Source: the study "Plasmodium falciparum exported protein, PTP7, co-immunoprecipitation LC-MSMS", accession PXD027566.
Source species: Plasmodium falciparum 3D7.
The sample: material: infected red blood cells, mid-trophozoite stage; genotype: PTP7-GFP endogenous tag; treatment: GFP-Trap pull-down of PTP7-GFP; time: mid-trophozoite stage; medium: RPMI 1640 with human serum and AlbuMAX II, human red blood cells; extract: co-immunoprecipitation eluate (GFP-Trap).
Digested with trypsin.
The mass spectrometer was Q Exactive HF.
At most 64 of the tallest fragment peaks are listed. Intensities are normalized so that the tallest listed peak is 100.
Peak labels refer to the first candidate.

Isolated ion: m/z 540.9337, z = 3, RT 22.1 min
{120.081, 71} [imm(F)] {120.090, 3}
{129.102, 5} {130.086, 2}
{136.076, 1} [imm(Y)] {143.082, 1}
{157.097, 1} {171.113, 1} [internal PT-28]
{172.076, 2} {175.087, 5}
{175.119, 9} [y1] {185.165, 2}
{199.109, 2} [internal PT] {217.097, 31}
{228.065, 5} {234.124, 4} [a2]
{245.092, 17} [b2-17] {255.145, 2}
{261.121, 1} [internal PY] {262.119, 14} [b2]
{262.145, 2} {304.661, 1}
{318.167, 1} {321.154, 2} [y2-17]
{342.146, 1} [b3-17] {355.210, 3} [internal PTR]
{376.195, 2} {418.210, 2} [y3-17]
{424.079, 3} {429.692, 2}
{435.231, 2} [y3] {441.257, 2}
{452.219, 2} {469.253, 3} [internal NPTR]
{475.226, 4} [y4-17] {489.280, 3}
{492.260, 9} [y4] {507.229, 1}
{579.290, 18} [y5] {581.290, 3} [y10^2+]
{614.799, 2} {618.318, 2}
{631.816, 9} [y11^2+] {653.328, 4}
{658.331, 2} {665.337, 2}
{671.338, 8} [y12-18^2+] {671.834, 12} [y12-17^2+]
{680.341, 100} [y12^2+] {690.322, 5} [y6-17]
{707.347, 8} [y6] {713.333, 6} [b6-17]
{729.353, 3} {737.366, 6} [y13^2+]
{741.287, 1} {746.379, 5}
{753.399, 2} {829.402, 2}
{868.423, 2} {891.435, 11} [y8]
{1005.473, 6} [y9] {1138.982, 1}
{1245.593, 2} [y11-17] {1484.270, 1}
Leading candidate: FNPTRNPSQSGPYR
Conf.: 99%
Competing matches: none
Calculated monoisotopic mass: 1619.7805 Da; Explained intensity: 76%; Bond coverage: 11 of 13; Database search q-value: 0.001; Precursor neutral mass: 1619.779 Da; Residues the ladder does not order: P7-S8, P12-Y13